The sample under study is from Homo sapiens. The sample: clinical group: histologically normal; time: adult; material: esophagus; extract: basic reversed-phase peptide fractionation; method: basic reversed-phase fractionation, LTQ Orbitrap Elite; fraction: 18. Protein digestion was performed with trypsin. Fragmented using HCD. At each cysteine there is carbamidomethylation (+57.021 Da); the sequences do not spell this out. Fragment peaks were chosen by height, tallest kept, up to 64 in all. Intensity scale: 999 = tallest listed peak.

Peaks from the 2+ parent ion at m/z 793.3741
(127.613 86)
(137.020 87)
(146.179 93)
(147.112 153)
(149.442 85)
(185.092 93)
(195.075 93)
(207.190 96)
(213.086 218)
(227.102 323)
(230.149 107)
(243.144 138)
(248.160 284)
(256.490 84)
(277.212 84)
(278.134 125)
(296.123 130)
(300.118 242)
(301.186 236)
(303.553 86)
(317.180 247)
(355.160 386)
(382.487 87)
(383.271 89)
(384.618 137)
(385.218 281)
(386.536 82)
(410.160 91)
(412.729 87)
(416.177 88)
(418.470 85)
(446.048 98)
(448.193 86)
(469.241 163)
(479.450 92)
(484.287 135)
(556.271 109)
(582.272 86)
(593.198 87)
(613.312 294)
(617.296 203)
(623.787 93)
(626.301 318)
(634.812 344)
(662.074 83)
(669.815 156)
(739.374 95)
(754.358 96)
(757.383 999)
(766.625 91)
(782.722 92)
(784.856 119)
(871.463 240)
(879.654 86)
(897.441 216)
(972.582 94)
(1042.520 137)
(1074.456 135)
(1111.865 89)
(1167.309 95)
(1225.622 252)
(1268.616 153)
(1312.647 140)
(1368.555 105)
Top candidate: ETSPEQ[+0.9840]RGSEVHTK (70%); alternatively ETSPEQR[+0.9840]GSEVHTK (30%)
Localization is not certain.
Taxon: Homo sapiens | Neutral mass: 1584.734 Da
Identified fragments, taking the likeliest candidate:
y1: 147.112
y2: 248.160
y3: 385.218
y4: 484.287
y7: 757.383
y9: 1042.520
y11: 1268.616
y11²⁺: 634.812
y2-H2O: 230.149
y7-H2O: 739.374
y11-NH3²⁺: 626.301
y12-NH3²⁺: 669.815
b2-H2O: 213.086
b3-H2O: 300.118
prec-NH3²⁺: 784.856